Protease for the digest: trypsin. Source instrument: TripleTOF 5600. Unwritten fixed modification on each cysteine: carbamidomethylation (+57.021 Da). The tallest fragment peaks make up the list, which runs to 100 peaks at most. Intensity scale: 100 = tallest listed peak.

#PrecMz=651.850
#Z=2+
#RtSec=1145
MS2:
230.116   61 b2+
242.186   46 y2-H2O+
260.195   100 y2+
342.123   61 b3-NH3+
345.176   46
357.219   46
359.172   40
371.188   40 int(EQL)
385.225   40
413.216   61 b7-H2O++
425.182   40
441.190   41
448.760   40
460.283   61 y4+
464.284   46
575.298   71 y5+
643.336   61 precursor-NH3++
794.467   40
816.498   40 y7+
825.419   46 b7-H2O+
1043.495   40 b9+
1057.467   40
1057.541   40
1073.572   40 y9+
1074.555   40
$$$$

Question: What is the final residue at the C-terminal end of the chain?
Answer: K = lysine.

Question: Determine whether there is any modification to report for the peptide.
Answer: No, there is none to report.

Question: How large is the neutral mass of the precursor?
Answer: It comes to 1301.685 Da, via (m/z − 1.00728) × 2.

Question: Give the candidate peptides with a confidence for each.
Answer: QTEQLKDAELK, 98%